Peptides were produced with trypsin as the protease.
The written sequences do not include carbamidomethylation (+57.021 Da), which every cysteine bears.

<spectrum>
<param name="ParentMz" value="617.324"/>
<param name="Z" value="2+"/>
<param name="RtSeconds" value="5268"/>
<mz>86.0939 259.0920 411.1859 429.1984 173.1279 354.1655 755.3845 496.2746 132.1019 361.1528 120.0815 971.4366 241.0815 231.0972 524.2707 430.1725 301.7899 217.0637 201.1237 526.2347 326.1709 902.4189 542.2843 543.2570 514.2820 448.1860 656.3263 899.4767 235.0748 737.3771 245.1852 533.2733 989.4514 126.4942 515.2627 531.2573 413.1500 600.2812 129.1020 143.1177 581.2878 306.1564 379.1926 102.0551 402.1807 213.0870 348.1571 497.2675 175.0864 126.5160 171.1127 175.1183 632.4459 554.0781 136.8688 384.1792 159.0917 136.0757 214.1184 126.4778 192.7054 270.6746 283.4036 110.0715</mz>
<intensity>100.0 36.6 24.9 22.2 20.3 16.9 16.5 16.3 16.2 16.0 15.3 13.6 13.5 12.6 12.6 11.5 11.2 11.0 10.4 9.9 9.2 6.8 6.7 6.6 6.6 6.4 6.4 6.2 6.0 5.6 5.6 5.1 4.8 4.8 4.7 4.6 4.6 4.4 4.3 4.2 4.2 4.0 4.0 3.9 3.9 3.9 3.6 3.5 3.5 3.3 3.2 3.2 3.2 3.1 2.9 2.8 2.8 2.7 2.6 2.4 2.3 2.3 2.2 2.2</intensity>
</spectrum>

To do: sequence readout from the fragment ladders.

The precursor ion (m/z 617.324, charge 2+) has a neutral mass of 1232.633 Da.

The b ions, taken from the N-terminus, build up from a proton (1.007):
b2 259.0920: +258.0847 = a mass that would fit E + E
b4 429.1984: +170.1064 = a gap that may be A + V, or G + L/I (this step gives no order)
b5 542.2843: +113.0859 = L/I
b 656.3263: +114.0420 = a mass that would fit N, or G + G
b 755.3845: +99.0582 = V
b 902.4189: +147.0344 = M(+15.99)
b 989.4514: +87.0325 = S
Last b -> MH+ - H2O (whole peptide): 226.18 = a mass that would fit L/I + L/I

Combined: (258.0847 Da)(170.1064 Da)L(114.0420 Da)VM(+15.99)S(226.18 Da). These steps give only the mass of each gap. Any L could be I.

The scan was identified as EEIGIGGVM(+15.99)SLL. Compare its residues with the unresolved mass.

Gap 258.0847 -> EE (258.085)
Gap 170.1064 -> IG (170.106)
Gap 114.0420 -> GG (114.043)
Gap 226.18 -> LL (226.168)
The whole peptide comes to 1232.632 Da, against 1232.633 measured.

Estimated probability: 0.99
Fragment matches: imm L/I at 86.09, a1 at 102.06, y1 at 132.10, int IG-CO at 143.12, int IG at 171.11, int SL-CO at 173.13, int SL at 201.12, int GGV at 214.12, int M(+15.99)S-H2O at 217.06, a2 at 231.10, int M(+15.99)S at 235.07, b2-H2O at 241.08, y2 at 245.19, b2 at 259.09, int M(+15.99)SL at 348.16, b3-H2O at 354.17, int GGVM(+15.99) at 361.15, b4-H2O at 411.19, b4 at 429.20, b5-H2O at 524.27, b5 at 542.28, b6-H2O at 581.29, b7 at 656.33, b8-H2O at 737.38, b8 at 755.38, b9 at 902.42, b10-H2O at 971.44, b10 at 989.45